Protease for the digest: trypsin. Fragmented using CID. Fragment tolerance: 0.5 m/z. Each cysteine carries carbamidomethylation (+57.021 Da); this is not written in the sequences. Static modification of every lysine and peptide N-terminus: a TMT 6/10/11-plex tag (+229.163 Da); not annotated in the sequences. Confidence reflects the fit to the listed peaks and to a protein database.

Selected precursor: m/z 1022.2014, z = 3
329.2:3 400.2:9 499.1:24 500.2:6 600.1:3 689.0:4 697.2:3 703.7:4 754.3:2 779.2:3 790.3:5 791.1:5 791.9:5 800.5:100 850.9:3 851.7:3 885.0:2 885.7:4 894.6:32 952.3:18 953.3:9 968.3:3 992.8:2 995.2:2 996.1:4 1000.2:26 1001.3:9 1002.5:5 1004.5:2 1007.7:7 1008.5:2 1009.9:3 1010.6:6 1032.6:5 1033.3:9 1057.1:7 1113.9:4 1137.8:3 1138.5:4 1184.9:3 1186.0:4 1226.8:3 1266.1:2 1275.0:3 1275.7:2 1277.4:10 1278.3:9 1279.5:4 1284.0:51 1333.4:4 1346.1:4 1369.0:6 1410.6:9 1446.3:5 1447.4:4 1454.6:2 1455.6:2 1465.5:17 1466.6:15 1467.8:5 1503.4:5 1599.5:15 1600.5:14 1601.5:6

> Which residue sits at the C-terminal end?
R, that is, arginine.

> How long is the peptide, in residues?
It has 29 residues.

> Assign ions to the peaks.
689.0 y6, 790.3 y7, 1000.2 y9, 1599.5 y16, 800.5 y16 2+, 850.9 y17 2+, 894.6 y18 2+, 1284.0 y26 2+, 400.2 b2, 499.1 b3, 697.2 b5, 754.3 b6, 952.3 b8, 1277.4 b11, 1465.5 b13, 1033.3 b20 2+, 1410.6 b27 2+, 500.2 b3 13C, 953.3 b8 13C, 1001.3 y9 13C, 1278.3 b11 13C, 1466.6 b13 13C, 1600.5 y16 13C

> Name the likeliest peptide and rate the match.
VAVPTGPTPLDSTPPGGGPHPLTGQEEAR (prob. 0.99)

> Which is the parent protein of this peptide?
Ubiquitin carboxyl-terminal hydrolase 19 (Usp19, Q3UJD6), residues 437 to 465.

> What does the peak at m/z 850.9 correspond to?
That's y17 2+ at m/z 850.9, in other words the last 17 residues (TPPGGGPHPLTGQEEAR), charge 2+.

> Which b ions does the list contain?
b2, b3, b5, b6, b8, b11, b13, b20 and b27.